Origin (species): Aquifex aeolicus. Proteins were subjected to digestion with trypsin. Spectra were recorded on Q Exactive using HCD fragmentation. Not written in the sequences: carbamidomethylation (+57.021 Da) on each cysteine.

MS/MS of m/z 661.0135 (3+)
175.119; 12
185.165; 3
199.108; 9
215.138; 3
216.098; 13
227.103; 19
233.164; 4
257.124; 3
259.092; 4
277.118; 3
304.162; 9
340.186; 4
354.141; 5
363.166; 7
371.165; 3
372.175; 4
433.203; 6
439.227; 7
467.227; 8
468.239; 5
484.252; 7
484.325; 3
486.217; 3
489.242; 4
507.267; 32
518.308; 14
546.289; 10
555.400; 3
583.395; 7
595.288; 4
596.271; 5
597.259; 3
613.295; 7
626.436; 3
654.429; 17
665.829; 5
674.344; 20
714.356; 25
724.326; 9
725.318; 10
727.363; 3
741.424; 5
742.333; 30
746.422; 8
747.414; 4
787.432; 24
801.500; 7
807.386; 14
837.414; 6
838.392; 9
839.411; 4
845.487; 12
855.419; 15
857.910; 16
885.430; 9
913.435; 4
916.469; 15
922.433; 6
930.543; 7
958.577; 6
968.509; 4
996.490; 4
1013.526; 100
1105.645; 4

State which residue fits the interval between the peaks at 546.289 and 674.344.
The step is 128.055; glutamine (Q) has residue mass 128.059 and matches it.

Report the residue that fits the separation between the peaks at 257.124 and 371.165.
A residue mass of 114.043, that of asparagine (N), matches the observed gap of 114.041.

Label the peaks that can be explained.
- y8, 1013.53
- y8++, 507.27
- b6, 742.33
- y6, 787.43
- y5, 674.34
- PE internal, 227.10
- b7, 855.42
- y7, 916.47
- y1, 175.12
- b6-NH3, 725.32
- y4, 546.29
- y2, 304.16
- PE-CO internal, 199.11
- b7-NH3, 838.39
- b6-H2O, 724.33
- b4-NH3, 467.23
- b4, 484.25
- b5, 613.30
- b7-H2O, 837.41
- y3, 433.20
- b3-NH3, 354.14
- b5-NH3, 596.27
- y8-NH3, 996.49
- LPE internal, 340.19
- IEE internal, 372.18
- b5-H2O, 595.29
- b8, 968.51
- EE internal, 259.09
- b3, 371.17
- b2, 257.12
- NIEE internal, 486.22

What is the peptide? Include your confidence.
* QQNIEEILPELQLEER (secure)

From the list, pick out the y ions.
y1, y2, y3, y4, y5, y6, y7 and y8.

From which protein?
Small ribosomal subunit protein uS5 (rpsE, O67563), residues 16 to 31.